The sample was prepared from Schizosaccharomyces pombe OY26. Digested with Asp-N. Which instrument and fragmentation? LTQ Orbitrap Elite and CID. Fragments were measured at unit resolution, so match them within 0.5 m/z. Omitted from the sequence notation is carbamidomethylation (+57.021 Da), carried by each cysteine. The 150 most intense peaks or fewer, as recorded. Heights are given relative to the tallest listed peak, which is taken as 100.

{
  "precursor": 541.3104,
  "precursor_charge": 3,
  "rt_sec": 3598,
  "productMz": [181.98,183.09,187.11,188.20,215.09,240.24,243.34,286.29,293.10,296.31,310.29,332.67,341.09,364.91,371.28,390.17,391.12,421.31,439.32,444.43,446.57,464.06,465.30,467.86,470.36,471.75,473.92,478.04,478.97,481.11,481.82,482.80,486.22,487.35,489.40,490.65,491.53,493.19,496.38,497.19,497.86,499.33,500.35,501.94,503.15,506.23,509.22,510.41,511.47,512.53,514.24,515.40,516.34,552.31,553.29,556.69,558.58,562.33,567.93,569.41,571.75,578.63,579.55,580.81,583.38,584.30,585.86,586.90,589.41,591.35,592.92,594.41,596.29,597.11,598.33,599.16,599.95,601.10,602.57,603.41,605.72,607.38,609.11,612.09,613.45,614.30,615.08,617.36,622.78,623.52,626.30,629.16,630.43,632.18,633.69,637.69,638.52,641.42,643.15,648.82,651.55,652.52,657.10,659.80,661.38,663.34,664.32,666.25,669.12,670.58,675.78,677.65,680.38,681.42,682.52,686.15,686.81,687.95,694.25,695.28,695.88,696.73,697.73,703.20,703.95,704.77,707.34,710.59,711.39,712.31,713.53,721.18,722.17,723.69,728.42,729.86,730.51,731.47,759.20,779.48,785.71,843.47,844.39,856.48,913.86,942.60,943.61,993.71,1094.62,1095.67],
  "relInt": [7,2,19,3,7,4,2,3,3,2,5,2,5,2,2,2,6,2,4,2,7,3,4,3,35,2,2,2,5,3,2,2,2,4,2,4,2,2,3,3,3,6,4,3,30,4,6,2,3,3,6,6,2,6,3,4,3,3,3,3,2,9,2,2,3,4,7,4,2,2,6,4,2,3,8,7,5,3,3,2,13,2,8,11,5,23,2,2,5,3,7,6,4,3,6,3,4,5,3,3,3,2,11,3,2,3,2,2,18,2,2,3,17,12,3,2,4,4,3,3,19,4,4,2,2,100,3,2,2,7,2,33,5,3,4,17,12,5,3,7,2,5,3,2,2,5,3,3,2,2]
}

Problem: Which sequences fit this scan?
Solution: DVANKTTLVKLEKY
Estimated confidence: 99%

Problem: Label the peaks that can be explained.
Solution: 704.77 -> y12++ | 470.36 -> y12+++ | 721.18 -> b13++ | 503.15 -> y13+++ | 187.11 -> a2 | 695.88 -> y12-NH3++ or y12-H2O++ | 669.12 -> y11++ | 680.38 -> y5 | 730.51 -> b7 | 657.10 -> b12++ | 612.09 -> y10++ | 779.48 -> y6 | 215.09 -> b2 | 552.31 -> y4 | 942.60 -> b9 | 843.47 -> b8 | 731.47 -> b7 isotope | 844.39 -> b8 isotope | 943.61 -> b9 isotope | 1094.62 -> y9

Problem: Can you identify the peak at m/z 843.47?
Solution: The peak at m/z 843.47 is the ion b8, which here means the first 8 residues (DVANKTTL), charge 1+.

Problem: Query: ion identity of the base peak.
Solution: What appears at m/z 704.77 is y12++, namely the last 12 residues (ANKTTLVKLEKY), charge 2+.

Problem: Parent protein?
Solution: Homoserine dehydrogenase (hom6, O94671), residues 300 to 313.